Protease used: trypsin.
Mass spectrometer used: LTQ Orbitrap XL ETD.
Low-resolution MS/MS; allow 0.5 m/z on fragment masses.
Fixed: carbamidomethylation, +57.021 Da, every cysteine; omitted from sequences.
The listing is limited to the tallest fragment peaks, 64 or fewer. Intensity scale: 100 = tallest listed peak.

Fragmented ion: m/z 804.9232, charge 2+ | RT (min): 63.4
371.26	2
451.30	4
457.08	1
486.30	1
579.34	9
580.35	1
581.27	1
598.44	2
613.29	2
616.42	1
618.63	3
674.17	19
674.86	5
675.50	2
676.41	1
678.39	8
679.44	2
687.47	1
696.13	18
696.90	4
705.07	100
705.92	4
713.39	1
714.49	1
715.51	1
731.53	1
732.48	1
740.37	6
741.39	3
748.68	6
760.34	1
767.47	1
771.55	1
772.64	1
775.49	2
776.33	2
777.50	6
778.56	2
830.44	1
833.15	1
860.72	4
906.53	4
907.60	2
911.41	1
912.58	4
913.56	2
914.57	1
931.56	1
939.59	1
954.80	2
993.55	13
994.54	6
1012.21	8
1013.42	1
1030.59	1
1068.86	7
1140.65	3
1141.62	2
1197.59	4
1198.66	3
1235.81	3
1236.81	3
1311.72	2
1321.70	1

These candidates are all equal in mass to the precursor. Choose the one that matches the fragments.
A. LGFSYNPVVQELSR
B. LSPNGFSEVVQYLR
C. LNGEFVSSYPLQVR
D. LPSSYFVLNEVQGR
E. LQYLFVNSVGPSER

Candidate B. Ion types: b and y; matched: 3 for A, 15 for B, 3 for C, 5 for D and 2 for E.

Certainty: secure, 99%
Peaks accounted for:
y12^2	705.07
y12-18^2	696.13
y8	993.55
y4	579.34
y5	678.39
y8+i	994.54
y6	777.50
y7	906.53
y10	1197.59
y10+i	1198.66
y5+i	679.44
y6+i	778.56
y7+i	907.60
y4+i	580.35